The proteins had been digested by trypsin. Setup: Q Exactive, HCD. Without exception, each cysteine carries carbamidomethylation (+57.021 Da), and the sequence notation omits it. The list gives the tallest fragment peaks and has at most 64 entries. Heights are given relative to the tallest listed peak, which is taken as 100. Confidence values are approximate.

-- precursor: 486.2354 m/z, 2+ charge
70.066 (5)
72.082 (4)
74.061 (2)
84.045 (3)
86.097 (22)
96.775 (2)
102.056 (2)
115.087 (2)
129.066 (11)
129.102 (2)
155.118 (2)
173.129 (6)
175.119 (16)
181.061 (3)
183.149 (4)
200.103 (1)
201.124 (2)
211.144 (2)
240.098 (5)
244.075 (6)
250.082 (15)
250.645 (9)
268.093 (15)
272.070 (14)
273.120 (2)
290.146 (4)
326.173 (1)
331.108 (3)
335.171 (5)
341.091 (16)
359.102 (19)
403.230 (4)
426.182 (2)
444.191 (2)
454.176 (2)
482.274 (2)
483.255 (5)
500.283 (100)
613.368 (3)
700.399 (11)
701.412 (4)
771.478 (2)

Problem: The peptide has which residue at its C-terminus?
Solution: R, that is, arginine.

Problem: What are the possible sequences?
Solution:
1. [Gln->pyro-Glu]-QCSLPLDR [firm]

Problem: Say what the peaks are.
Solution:
70.07 → immonium P
84.05 → a1
86.10 → immonium L/I
173.13 → internal SL-CO
175.12 → y1
183.15 → internal LP-CO
201.12 → internal SL
211.14 → internal LP
244.08 → a2
250.65 → y4 2+
272.07 → b2
273.12 → y2-NH3
290.15 → y2
326.17 → internal PLD
331.11 → a3
341.09 → b3-H2O
359.10 → b3
403.23 → y3
454.18 → b4-H2O
482.27 → y4-H2O
483.26 → y4-NH3
500.28 → y4
613.37 → y5
700.40 → y6

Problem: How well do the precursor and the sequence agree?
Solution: Theory gives m/z 486.2344; the error is then +2.1 ppm.